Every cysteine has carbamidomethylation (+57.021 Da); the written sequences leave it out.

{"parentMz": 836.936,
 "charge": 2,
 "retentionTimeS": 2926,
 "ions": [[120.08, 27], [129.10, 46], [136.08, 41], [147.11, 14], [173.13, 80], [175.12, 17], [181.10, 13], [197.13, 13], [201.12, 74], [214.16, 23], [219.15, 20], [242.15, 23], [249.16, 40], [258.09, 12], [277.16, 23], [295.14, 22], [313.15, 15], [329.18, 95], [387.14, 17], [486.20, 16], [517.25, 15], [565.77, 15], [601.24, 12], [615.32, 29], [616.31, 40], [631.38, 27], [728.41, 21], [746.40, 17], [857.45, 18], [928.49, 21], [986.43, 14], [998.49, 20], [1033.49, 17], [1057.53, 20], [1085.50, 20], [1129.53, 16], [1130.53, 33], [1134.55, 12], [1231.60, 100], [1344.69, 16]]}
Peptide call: SLQLPCEVDQEKVK
Estimated probability: 99%
Modifications: only the fixed ones
Explained intensity: 56%
Cleavages seen: 7 of 13
Precursor neutral mass: 1671.857 Da
Peaks accounted for: {"147.11": "y1", "631.38": "y5", "746.40": "y6", "1134.55": "y9", "1231.60": "y10", "616.31": "y10^2+", "1344.69": "y11", "201.12": "b2", "329.18": "b3", "129.10": "y1-H2O", "173.13": "a2", "214.16": "int(LQ-CO)", "242.15": "int(LQ)", "258.09": "int(PC)", "387.14": "int(PCE)", "486.20": "int(PCEV)", "601.24": "int(PCEVD)"}

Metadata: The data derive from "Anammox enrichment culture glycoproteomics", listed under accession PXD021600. The study covers Candidatus Kuenenia stuttgartensis and Candidatus Brocadia sapporoensis. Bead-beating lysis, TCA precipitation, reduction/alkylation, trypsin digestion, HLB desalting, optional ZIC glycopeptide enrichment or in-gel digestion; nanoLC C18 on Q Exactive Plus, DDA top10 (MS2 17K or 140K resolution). Sample conditions: material: enrichment culture biomass. Protein cleavage by trypsin. The experiment used HCD for fragmentation.